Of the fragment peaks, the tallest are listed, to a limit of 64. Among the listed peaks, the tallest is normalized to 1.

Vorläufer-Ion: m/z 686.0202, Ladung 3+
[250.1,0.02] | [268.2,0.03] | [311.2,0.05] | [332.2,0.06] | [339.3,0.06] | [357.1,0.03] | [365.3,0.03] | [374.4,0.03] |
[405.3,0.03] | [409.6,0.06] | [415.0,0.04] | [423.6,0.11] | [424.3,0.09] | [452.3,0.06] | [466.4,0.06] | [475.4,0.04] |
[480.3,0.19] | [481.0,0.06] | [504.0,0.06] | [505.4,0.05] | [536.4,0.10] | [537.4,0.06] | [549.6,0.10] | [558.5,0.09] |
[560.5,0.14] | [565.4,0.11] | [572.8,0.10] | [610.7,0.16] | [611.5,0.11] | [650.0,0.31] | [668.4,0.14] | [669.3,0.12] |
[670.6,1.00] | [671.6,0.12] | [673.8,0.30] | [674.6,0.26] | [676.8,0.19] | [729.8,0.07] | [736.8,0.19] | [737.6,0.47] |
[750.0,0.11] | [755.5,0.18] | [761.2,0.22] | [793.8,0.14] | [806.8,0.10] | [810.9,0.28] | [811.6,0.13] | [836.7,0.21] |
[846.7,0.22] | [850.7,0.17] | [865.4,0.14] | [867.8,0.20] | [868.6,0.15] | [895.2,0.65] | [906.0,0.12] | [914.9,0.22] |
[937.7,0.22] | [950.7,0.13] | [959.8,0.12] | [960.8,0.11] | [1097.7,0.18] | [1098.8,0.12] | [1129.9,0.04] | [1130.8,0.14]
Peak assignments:
m/z 480.3: b8 2+
m/z 536.4: b4
m/z 549.6: y8 2+
m/z 558.5: y4
m/z 560.5: b9 2+
m/z 673.8: y5
m/z 750.0: b12 2+
m/z 761.2: y12 2+
m/z 806.8: b13 2+
m/z 836.7: y6
m/z 846.7: b7
m/z 937.7: y7
m/z 959.8: b8
m/z 1097.7: y8
m/z 1098.8: y8 isotope
Proposed peptide: K(+8.01)FDHPNVIC(+57.02)TYDLLFR(+10.01)
Chance of being right: 0.99
Other possibilities: none in contention
Chemical formula: C82[13C]12H140N18[15N]6O25S; Explained intensity: 25%; Bonds covered: 8 of 15; Protein match: 2-succinyl-5-enolpyruvyl-6-hydroxy-3-cyclohexene-1-carboxylate synthase (menD, A6QFQ3); Location: 253-268; Protein's organism: Staphylococcus aureus; Measured neutral mass: 2055.039 Da; Order not fixed by the main ion series: K1-H4, P5-V7, L14-R16

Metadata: The sample is from Staphylococcus aureus subsp. aureus str. Newman. Sample details: strain: Newman; material: cells; medium: chemically defined medium without methionine; treatment: methionine addition after methionine deprivation; dose: 10 mM methionine. Cleavage enzyme: trypsin. Fragment masses are of low resolution, good to about 0.5 m/z.